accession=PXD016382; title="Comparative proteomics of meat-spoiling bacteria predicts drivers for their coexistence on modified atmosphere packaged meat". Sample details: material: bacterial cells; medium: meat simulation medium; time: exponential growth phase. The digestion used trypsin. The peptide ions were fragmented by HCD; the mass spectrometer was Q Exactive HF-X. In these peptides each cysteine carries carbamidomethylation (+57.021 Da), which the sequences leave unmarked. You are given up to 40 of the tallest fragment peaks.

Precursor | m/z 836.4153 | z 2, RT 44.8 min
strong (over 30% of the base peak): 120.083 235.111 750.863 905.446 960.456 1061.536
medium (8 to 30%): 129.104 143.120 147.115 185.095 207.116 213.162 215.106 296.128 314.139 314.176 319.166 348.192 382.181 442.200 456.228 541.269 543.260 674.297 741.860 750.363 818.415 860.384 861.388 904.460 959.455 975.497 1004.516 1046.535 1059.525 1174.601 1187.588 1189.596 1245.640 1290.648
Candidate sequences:
#1 SFFTQGVSENNISNK [firm, 99%]
Mods: none
Chemical formula: C72H110N20O26
Theoretical neutral mass: 1670.7900 Da
Mass error: +15.6 ppm
Explained intensity: 36%
Bond coverage: 9 of 14
Protein: RNA polymerase sigma-54 factor (rpoN, A0A1D2LU76)
Protein positions: 367-381
Taxon: Brochothrix thermosphacta
Neutral mass: 1670.816 Da
Peak assignments:
  905.45 y8
  1061.54 y10
  235.11 b2
  120.08 imm F
  348.19 y3
  207.12 a2
  818.42 y7
  382.18 b3
  750.36 b7-17
  1290.65 y12
  147.12 y1
  129.10 y1-18
  1189.60 y11
  1004.52 y9
Likely interfering peptide: DVVIAQAASTDAQINR/2 at m/z 836.45, with b2 215.11, b3 314.18, y8 904.46, y9 975.50, y10 1046.54, y11 1174.60, y12 1245.64